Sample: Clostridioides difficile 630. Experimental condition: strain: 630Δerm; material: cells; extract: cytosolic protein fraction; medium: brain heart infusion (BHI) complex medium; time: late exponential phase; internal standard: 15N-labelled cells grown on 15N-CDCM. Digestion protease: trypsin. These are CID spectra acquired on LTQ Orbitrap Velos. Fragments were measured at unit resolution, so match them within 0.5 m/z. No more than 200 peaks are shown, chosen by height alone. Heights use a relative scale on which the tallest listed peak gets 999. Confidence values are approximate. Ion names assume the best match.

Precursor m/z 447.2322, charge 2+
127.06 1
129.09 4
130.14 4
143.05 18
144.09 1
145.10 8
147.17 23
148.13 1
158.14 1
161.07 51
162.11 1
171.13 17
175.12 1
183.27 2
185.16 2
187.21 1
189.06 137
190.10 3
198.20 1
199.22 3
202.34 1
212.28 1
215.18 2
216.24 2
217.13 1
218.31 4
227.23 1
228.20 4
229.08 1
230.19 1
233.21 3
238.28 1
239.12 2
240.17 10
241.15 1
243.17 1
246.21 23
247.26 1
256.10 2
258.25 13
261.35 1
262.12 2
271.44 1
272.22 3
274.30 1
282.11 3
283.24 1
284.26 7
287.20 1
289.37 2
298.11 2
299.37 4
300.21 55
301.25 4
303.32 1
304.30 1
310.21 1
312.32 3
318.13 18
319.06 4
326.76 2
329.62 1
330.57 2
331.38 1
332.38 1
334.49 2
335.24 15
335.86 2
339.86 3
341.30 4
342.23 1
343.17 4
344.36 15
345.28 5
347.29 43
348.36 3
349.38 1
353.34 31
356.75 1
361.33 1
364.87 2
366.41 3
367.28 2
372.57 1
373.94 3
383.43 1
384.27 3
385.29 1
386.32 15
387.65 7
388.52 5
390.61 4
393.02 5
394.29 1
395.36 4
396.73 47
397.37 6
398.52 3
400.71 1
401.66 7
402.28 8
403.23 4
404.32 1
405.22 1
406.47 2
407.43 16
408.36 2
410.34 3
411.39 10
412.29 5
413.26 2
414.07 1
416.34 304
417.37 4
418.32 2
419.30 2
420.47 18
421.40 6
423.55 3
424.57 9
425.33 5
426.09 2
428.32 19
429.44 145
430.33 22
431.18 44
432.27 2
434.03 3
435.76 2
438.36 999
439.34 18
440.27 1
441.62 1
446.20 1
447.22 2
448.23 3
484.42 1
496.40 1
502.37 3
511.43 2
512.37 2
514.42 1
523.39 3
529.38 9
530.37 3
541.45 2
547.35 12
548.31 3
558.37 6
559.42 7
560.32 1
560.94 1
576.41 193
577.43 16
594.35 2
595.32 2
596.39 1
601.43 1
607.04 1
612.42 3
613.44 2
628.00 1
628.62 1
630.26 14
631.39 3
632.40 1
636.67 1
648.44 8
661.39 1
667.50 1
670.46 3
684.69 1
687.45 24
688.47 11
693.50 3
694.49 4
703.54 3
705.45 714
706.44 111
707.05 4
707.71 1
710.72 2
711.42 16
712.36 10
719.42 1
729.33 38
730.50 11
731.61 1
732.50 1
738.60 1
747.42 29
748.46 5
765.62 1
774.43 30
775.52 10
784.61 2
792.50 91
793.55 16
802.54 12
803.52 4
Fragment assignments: 147.17 -> y1 +K | 246.21 -> y2 +V | 347.29 -> y3 +T | 576.41 -> y5 +QT | 705.45 -> y6 +E | 353.34 -> y6++ | 792.50 -> y7 +S | 396.73 -> y7++ | 189.06 -> b2 +TS | 747.42 -> b7 | 687.45 -> y6-H2O | 774.43 -> y7-H2O | 300.21 -> b3-H2O | 729.33 -> b7-H2O | 161.07 -> a2 | 438.36 -> precursor-H2O++ | 577.43 -> y5 iso1 | 688.47 -> y6-H2O iso1 | 706.44 -> y6 iso1 | 730.50 -> b7-H2O iso1 | 748.46 -> b7 iso1 | 775.52 -> y7-H2O iso1 | 793.55 -> y7 iso1
Leading candidate: TSEQTTVK (confidence 0.99)
Elemental formula: C36H64N10O16; Monoisotopic mass: 892.4502 Da; Explained intensity: 70%; Cleavages seen: 6 of 7; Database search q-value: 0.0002